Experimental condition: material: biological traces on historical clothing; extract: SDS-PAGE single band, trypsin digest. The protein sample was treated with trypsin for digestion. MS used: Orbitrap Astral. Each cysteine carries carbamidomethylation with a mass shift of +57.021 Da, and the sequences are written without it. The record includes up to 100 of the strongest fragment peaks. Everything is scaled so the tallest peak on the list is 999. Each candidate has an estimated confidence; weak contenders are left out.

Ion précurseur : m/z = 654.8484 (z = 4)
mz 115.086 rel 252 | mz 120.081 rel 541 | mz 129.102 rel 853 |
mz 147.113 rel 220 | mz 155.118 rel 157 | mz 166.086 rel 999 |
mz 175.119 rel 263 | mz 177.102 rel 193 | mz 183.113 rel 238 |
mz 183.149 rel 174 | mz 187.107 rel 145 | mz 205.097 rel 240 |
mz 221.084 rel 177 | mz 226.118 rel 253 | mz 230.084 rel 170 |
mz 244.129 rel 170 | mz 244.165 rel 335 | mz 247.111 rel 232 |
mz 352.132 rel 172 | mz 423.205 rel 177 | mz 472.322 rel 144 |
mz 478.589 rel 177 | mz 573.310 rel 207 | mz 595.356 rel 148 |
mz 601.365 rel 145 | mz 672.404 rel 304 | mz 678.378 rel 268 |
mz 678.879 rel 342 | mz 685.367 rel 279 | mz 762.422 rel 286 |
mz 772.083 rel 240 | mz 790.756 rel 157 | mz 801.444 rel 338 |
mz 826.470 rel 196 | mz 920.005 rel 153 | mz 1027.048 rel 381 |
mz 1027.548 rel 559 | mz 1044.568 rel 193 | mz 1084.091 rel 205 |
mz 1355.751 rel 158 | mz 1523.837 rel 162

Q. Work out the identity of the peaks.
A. 175.12 [y1 +R] | 472.32 [y4 +AIL] | 601.37 [y5 +E] | 672.40 [y6 +A] | 801.44 [y7 +E] | 1044.57 [y9 +DK] | 573.31 [y10 2+ +T] | 1355.75 [y12 +PI] | 678.38 [y12 2+] | 1523.84 [y14 +PA] | 762.42 [y14 2+] | 826.47 [y15 2+ +K] | 1027.05 [y20 2+] | 790.76 [y23 3+ +GFI] | 247.11 [b2 +VM(ox)] | 1027.55 [y9-NH3] | 183.11 [b2-CH4SO] | 177.10 [int GF-CO] | 205.10 [int GF] | 244.13 [int DK] | 352.13 [int M(ox)GF] | 120.08 [imm F] | 678.88 [y12 2+ isotope]

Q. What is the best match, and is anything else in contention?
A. VM(ox)GFIGGTADKPAPITDKEAEAILR
Match confidence: 99%

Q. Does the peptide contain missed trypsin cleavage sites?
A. Missed cleavage count: 1; located after K18.

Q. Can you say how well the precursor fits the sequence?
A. Theory gives m/z 654.8480; the error is then +0.6 ppm.

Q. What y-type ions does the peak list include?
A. y1, y4, y5, y6, y7, y9, y10, y12, y14, y15, y20 and y23.

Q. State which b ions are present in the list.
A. b2.